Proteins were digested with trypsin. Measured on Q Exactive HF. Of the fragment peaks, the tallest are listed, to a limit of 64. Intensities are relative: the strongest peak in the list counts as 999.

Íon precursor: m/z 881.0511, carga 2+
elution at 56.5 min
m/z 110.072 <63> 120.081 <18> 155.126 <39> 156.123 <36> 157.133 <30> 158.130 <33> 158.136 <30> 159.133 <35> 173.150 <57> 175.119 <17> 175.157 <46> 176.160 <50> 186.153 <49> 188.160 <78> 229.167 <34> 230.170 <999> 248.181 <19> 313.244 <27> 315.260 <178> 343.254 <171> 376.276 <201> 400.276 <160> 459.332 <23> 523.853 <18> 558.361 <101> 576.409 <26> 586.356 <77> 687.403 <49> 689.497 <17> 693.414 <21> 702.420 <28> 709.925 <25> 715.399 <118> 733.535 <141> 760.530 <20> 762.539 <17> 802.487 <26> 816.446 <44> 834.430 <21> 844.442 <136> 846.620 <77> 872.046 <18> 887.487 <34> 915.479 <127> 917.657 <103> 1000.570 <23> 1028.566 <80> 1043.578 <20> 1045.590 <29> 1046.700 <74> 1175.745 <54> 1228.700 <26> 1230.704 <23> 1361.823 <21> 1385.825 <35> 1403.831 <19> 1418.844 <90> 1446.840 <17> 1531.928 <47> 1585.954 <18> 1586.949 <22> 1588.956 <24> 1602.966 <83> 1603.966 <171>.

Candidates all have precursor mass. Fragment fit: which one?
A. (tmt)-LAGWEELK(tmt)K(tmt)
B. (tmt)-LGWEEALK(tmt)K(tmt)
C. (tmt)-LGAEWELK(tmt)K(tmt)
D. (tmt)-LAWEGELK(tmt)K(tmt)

It's B: (tmt)-LGWEEALK(tmt)K(tmt). The number of matched b and y ions is 10 for A, 20 for B, 12 for C and 10 for D.

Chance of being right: 99%
Labelled peaks: y1 at 376.276; y2 at 733.535; y3 at 846.620; y4 at 917.657; y4++ at 459.332; y5 at 1046.700; y5++ at 523.853; y6 at 1175.745; y7 at 1361.823; y8 at 1418.844; y8++ at 709.925; b1 at 343.254; b2 at 400.276; b3 at 586.356; b4 at 715.399; b5 at 844.442; b6 at 915.479; b7 at 1028.566; b8 at 1385.825; b8++ at 693.414; a1 at 315.260; a3 at 558.361; a4 at 687.403; a5 at 816.446; a6 at 887.487; a7 at 1000.570; prec-H2O++ at 872.046; tag ion at 230.170